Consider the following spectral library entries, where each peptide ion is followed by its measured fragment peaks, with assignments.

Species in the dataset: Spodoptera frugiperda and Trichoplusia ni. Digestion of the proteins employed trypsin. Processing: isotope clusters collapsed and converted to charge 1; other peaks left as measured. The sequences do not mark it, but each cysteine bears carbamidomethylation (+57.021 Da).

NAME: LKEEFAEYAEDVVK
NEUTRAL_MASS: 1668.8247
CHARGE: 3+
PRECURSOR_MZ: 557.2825
110.072 <27.6>
119.050 <4.6>
120.081 <57.8> imm(F)
129.066 <10.8>
129.103 <45.5> y1-H2O
130.087 <15.2> y1-NH3
136.076 <100.0> imm(Y)
141.102 <10.6>
147.113 <25.6> y1
155.118 <16.5>
157.134 <9.9>
173.093 <4.8>
173.128 <7.2> y3^2
175.119 <19.7>
183.113 <17.4>
183.149 <6.0>
185.129 <9.3>
193.098 <19.6>
199.181 <6.4>
200.140 <81.3>
201.087 <10.9>
201.124 <9.6>
207.113 <15.5>
211.144 <4.9>
215.139 <8.9>
217.134 <14.3>
227.103 <7.5>
228.134 <11.8>
229.118 <6.0>
233.128 <17.4>
235.107 <7.1>
245.076 <5.0>
246.181 <11.9> y2
247.108 <4.8>
259.092 <5.3>
261.123 <15.8>
261.157 <6.9>
270.144 <4.9>
316.114 <13.3> internal AED
345.253 <4.9> y3
387.189 <6.5> internal KEE
401.219 <5.5>
415.182 <11.7> internal AEDV
442.278 <20.1>
460.277 <8.4> y4
462.200 <9.4>
477.201 <4.8> internal EEFA
479.175 <7.7> internal YAED
479.225 <5.1>
555.363 <6.2>
571.312 <5.9> y5-H2O
589.319 <15.7> y5
600.347 <8.7>
619.349 <4.7>
623.389 <9.0>
626.291 <21.3>
660.357 <26.3> y6
718.376 <4.6> b6
789.354 <16.5>
823.417 <14.7> y7
832.509 <5.3>
847.413 <4.8> b7
886.408 <37.6>
939.526 <28.8>
Match confidence: 0.99